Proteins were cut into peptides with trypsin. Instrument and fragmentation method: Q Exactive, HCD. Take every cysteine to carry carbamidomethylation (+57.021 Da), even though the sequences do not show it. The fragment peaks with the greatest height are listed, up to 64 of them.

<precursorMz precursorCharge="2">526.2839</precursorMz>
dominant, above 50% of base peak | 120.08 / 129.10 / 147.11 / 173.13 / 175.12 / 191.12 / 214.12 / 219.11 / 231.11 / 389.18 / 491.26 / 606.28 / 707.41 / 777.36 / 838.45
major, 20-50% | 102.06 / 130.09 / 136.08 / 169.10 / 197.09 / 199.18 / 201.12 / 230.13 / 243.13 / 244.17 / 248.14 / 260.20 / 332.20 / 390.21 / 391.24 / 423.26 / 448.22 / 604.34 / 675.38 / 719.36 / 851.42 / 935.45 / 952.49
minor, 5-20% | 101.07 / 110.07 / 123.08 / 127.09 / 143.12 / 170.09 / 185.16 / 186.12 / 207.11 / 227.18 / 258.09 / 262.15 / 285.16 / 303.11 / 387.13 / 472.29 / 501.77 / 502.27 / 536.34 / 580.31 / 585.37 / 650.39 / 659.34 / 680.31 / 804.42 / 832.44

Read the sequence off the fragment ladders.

The precursor's neutral mass is 1050.553 Da, given m/z 526.2839 and charge 2+.

y series, reading in from the C-terminus, initial value water plus a proton (19.018):
y1 147.11: +128.09 = K
y2 260.20: +113.09 = L/I
y3 423.26: +163.06 = Y
y4 536.34: +113.08 = L/I
y5 650.39: +114.05 = N
y6 707.41: +57.02 = G
y7 838.45: +131.04 = M
y8 952.49: +114.04 = N
Delta (MH+ - last y): 99.07 = V

VNMGNIYLK is the matched peptide, and its calculated mass is 1050.553 Da. Note that the steps do not separate L from I.

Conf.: 99%
Fragment assignments: 129.10 [y1-H2O], 214.12 [b2], 707.41 [y6], 147.11 [y1], 838.45 [y7], 136.08 [imm. Y], 423.26 [y3], 952.49 [y8], 197.09 [b2-NH3], 130.09 [y1-NH3], 260.20 [y2], 935.45 [y8-NH3], 448.22 [int. GNIY], 650.39 [y5], 536.34 [y4], 303.11 [int. NMG], 186.12 [a2], 285.16 [int. GNI]